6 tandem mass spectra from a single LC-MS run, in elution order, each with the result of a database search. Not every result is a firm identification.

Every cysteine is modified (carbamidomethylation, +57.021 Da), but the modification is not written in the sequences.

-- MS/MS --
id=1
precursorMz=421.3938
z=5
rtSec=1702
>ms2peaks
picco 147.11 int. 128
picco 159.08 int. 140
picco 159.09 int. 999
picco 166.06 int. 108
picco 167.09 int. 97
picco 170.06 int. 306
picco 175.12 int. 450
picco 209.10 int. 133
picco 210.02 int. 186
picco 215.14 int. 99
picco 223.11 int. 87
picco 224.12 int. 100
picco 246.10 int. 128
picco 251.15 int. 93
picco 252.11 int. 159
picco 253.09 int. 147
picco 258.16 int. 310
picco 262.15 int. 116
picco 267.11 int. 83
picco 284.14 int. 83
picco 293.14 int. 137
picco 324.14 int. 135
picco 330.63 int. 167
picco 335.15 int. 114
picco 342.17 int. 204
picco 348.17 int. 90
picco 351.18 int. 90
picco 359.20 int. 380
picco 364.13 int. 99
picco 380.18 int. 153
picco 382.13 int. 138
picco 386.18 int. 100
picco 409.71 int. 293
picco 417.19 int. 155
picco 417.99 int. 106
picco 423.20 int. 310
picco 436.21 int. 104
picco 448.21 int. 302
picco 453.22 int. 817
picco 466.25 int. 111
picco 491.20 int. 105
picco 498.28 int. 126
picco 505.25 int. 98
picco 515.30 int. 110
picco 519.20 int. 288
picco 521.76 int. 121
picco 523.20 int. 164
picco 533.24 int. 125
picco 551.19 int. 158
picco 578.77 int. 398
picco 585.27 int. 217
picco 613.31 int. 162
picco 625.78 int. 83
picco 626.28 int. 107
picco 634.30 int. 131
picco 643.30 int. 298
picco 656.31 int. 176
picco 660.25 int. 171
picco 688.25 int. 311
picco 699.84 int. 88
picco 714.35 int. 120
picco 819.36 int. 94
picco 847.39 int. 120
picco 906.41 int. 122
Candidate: WHDEHIEGGHSSTDRPSR (very high, 99%)
Assigned peaks: y1 = 175.12 | y2 = 262.15 | y3 = 359.20 | y4 = 515.30 | y4^2 = 258.16 | y7^2 = 409.71 | y8^2 = 453.22 | y9^2 = 521.76 | y9^3 = 348.17 | y11^2 = 578.77 | y11^3 = 386.18 | y12^2 = 643.30 | y13^2 = 699.84 | b2 = 324.14 | y4-NH3 = 498.28 | y5-NH3 = 613.31 | y6-NH3 = 714.35 | y12-H2O^2 = 634.30 | parent-NH3^5 = 417.99 | int HI = 251.15 | int GGH = 252.11 | int HD = 253.09 | int EH = 267.11 | int HDE-H2O = 364.13 | int HDE = 382.13 | int HDEH = 519.20 | imm. W = 159.09

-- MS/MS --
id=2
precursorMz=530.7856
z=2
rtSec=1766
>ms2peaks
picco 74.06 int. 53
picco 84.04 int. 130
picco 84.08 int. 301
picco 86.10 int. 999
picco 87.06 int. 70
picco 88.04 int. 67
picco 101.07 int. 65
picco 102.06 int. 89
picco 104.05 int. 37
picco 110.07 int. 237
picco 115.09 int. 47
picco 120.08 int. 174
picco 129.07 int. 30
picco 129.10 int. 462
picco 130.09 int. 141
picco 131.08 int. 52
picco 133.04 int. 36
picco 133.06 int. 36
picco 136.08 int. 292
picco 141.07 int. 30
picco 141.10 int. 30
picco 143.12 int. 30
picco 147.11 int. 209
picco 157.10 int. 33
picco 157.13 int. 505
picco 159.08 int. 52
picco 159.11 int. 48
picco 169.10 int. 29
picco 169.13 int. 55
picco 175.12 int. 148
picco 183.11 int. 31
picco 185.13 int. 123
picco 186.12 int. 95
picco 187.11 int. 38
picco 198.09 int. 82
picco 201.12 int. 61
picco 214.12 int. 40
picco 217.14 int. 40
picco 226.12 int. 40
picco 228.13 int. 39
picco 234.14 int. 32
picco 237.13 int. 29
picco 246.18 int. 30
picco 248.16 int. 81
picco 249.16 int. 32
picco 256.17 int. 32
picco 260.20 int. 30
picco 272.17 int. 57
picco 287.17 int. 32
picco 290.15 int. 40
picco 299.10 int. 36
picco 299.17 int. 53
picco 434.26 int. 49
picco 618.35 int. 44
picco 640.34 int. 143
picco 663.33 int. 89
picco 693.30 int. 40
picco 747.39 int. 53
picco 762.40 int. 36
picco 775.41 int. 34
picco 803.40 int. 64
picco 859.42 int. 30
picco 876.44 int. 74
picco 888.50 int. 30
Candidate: AINVNDSVTK (very high, 99%)
Assigned peaks: y1 = 147.11 | y2 = 248.16 | y4 = 434.26 | y6 = 663.33 | y7 = 762.40 | y8 = 876.44 | b2 = 185.13 | b3 = 299.17 | y1-H2O = 129.10 | y1-NH3 = 130.09 | y8-NH3 = 859.42 | a2 = 157.13 | imm. T = 74.06 | imm. K-NH3 = 84.08 | imm. L/I = 86.10 | imm. N = 87.06 | imm. D = 88.04

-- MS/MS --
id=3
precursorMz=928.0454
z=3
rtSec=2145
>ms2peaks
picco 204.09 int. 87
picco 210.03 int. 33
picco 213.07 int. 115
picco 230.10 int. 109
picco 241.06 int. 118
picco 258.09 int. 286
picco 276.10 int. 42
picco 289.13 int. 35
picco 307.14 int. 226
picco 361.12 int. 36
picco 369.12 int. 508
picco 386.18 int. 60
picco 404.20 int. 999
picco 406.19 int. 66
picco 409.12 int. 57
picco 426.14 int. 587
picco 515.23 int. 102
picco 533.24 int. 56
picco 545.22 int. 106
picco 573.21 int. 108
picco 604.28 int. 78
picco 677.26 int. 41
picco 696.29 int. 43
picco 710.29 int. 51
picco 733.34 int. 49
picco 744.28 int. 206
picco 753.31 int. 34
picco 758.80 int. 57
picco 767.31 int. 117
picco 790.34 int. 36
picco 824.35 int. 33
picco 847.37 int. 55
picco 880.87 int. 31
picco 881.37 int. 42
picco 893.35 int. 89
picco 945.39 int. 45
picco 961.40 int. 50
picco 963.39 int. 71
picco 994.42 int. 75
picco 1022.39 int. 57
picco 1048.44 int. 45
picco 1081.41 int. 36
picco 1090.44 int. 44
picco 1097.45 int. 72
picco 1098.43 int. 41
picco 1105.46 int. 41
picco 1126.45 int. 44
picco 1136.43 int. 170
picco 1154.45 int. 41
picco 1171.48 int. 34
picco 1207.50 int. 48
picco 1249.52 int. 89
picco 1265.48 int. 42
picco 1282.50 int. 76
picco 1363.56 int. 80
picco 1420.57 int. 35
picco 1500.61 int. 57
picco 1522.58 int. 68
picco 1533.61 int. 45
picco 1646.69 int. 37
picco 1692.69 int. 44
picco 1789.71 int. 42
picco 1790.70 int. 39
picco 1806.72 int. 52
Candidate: CPQ(-nh3)GFNGIHCQHNINECEAEPCK (moderate, 75%)
Assigned peaks: y2 = 307.14 | y3 = 404.20 | y4 = 533.24 | y5 = 604.28 | y7 = 893.35 | y8 = 1022.39 | y9 = 1136.43 | y10 = 1249.52 | y11 = 1363.56 | y12 = 1500.61 | y15^2 = 963.39 | y17^2 = 1048.44 | y18^2 = 1105.46 | y20^2 = 1207.50 | b2 = 258.09 | b3 = 369.12 | b4 = 426.14 | b5 = 573.21 | b7 = 744.28 | b9 = 994.42 | b10 = 1154.45 | b11 = 1282.50 | b12^2 = 710.29 | b13 = 1533.61 | b13^2 = 767.31 | b14 = 1646.69 | b15^2 = 880.87 | b16^2 = 945.39 | y2-H2O = 289.13 | y3-H2O = 386.18 | y4-H2O = 515.23 | b4-NH3 = 409.12 | b11-NH3 = 1265.48 | b13-NH3^2 = 758.80 | b18-NH3^2 = 1081.41 | a2 = 230.10 | a5 = 545.22 | a10 = 1126.45 | int CEA = 361.12

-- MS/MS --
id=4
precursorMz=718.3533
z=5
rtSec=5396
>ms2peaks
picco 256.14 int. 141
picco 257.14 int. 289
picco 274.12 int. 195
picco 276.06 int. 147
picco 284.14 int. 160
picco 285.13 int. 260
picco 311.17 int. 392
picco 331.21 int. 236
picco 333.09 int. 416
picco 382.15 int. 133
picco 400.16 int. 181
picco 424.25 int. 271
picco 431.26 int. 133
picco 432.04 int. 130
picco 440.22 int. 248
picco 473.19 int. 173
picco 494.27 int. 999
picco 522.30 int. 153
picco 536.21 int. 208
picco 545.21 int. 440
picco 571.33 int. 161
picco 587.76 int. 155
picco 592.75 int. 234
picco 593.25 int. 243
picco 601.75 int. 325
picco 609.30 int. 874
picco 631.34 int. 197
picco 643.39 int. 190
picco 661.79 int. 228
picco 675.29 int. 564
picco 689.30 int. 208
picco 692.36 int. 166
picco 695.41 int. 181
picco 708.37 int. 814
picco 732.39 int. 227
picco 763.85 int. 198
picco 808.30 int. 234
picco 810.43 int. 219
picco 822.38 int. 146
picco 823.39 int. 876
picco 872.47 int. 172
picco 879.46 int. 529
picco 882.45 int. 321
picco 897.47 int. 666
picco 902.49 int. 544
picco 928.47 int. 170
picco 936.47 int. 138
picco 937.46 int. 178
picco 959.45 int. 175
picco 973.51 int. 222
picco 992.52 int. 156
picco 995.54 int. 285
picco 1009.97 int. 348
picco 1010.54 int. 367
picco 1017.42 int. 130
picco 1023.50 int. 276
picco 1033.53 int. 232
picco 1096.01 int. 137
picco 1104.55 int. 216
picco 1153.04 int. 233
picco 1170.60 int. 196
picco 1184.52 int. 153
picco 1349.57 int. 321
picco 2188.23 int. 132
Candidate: VGEKPLADSILCDGLTDAFHNYHMGITAENVAK isolated at M+1 (high, 90%)
Assigned peaks: y4 = 431.26 | y6 = 631.34 | y7 = 732.39 | y9 = 902.49 | y10 = 1033.53 | y11 = 1170.60 | y17^2 = 959.45 | y18^2 = 1009.97 | b5^2 = 256.14 | b7 = 695.41 | b8 = 810.43 | b9 = 897.47 | b10 = 1010.54 | b18^2 = 928.47 | b5-NH3 = 494.27 | b9-H2O = 879.46 | b10-H2O = 992.52 | int CDG = 333.09

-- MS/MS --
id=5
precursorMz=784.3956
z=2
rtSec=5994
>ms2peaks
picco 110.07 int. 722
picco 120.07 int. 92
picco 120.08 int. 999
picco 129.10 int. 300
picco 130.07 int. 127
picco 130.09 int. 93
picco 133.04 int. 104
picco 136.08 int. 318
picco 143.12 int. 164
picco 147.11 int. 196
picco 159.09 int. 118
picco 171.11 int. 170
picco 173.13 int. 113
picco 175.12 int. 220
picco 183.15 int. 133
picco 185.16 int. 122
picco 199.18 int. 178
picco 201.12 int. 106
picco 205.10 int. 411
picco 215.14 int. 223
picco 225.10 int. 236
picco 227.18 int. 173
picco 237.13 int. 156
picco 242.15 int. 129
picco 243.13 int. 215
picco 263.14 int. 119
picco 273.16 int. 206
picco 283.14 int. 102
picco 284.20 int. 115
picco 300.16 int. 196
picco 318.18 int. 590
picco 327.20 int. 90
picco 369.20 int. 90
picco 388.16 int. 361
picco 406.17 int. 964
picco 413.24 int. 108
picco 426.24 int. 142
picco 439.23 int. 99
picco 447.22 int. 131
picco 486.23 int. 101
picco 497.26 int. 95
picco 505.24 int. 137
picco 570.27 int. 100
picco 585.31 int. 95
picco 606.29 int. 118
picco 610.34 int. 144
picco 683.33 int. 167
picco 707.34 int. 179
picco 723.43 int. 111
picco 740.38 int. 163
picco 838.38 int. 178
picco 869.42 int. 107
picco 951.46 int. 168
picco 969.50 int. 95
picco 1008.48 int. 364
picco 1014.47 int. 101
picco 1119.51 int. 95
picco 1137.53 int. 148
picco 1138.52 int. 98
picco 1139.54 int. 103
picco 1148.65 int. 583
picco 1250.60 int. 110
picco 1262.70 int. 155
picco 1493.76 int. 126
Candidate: FGILEGLMTTVHSY (very high, 99%)
Assigned peaks: y3 = 406.17 | y4 = 505.24 | y5 = 606.29 | y6 = 707.34 | y7 = 838.38 | y8 = 951.46 | y9 = 1008.48 | y10 = 1137.53 | y11 = 1250.60 | b2 = 205.10 | b3 = 318.18 | y3-H2O = 388.16 | y10-H2O = 1119.51 | int GI-CO = 143.12 | int GI = 171.11 | int TV-CO = 173.13 | int IL-CO = 199.18 | int TV = 201.12 | int LE-CO = 215.14 | int HS = 225.10 | int IL = 227.18 | int VH = 237.13 | int LE = 243.13 | int GIL = 284.20 | int LEG = 300.16 | int GILE = 413.24 | int TTVH = 439.23 | int LMTT = 447.22 | imm. H = 110.07 | imm. F = 120.08 | imm. Y = 136.08

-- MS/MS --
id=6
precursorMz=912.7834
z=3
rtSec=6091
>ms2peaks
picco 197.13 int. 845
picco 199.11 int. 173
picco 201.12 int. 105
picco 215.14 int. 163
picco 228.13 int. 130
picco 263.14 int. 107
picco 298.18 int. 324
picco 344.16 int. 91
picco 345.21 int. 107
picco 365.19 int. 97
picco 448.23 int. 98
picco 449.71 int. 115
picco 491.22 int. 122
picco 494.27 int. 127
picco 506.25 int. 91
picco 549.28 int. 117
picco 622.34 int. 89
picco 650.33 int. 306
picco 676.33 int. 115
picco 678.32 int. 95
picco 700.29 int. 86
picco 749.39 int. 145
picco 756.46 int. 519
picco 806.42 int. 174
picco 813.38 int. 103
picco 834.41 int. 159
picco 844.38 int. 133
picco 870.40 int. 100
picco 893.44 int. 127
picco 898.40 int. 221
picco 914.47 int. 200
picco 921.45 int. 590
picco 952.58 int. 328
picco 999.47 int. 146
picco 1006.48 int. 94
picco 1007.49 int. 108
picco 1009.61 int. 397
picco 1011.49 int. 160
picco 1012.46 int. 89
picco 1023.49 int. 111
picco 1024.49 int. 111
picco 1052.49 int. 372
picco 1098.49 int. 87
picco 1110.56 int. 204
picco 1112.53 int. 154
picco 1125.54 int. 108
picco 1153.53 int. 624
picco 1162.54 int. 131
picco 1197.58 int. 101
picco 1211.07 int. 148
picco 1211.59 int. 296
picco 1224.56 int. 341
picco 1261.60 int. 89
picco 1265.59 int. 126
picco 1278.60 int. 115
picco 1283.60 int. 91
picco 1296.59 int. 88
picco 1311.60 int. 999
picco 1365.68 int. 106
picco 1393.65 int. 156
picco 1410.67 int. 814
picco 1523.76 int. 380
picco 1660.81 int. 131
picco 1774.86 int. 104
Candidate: LTTPTYGDLNHLVSATMS(fo)GVTTCLR (high, 85%)
Assigned peaks: y3 = 448.23 | y4 = 549.28 | y5 = 650.33 | y6 = 749.39 | y7 = 806.42 | y8 = 921.45 | y9 = 1052.49 | y10 = 1153.53 | y11 = 1224.56 | y12 = 1311.60 | y13 = 1410.67 | y14 = 1523.76 | y15 = 1660.81 | y16 = 1774.86 | y21^2 = 1162.54 | y22^2 = 1211.07 | y23^2 = 1261.60 | b2 = 215.14 | y13-NH3 = 1393.65 | b2-H2O = 197.13 | b3-H2O = 298.18 | int TP = 199.11 | int VT = 201.12 | int LN = 228.13 | int LNH = 365.19

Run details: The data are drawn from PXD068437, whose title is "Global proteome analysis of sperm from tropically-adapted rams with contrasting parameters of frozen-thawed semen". The sample derives from Ovis aries. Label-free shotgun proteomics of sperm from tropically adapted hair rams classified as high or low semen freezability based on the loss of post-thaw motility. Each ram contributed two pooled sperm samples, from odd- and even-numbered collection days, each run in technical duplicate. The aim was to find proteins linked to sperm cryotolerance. Experimental condition: strain: hair sheep. The protease here was trypsin. Acquisition instrument: Q Exactive Plus.